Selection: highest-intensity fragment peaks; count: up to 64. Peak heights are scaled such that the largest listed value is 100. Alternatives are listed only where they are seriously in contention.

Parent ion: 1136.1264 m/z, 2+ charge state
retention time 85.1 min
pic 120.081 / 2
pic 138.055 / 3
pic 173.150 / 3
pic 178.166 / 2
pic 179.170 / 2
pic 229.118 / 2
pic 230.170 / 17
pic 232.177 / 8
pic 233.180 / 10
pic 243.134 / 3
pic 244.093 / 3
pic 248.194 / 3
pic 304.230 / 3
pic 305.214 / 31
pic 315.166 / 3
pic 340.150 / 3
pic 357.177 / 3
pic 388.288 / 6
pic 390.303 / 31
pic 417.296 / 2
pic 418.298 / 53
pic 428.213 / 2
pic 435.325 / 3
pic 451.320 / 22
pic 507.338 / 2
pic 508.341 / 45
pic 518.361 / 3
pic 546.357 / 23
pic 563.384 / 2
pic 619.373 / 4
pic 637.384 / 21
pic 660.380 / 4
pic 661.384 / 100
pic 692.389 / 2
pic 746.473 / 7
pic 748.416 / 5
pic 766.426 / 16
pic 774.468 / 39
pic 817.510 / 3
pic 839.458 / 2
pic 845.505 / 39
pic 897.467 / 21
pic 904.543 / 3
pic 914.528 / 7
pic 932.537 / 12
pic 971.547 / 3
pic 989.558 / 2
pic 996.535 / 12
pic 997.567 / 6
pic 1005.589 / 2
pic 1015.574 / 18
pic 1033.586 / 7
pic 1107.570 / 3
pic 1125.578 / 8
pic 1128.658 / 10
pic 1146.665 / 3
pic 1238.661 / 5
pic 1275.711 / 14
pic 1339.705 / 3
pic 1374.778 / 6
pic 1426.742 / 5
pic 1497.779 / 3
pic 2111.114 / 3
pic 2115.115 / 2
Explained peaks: internal DL (229.118); internal IE (243.134); internal QD (244.093); whole tag (305.214); internal QDL (357.177); a1 (390.303); b1 (418.298); internal QDLA (428.213); y1 (451.320); y2 (508.341); a2 (518.361); b2 (546.357); y3-H2O (619.373); y3 (637.384); b3 (661.384); a4 (746.473); y4-H2O (748.416); y4 (766.426); b4 (774.468); a5 (817.510); b5 (845.505); y5 (897.467); a6 (904.543); b6-H2O (914.528); b6 (932.537); y6 (996.535); a7 (1005.589); b7-H2O (1015.574); b7 (1033.586); y7-H2O (1107.570); y7 (1125.578); b8-H2O (1128.658); b8 (1146.665); y8 (1238.661); b9 (1275.711); y9 (1339.705); b10 (1374.778); y10 (1426.742); y11 (1497.779)
Top hit: (+304.21)-LQDLASTIEVMEEGK(+304.21)
Posterior probability: 0.99
Elemental formula: C86[13C]14H169N19[15N]4O33S
Backbone bonds with an ion: 14 of 14
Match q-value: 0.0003
Residues the ladder does not order: none

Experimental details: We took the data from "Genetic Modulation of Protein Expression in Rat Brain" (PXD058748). The sample was prepared from Rattus norvegicus. The peptides come from proteins digested with trypsin. Peptides were fragmented with HCD and the spectra were recorded on Orbitrap Fusion.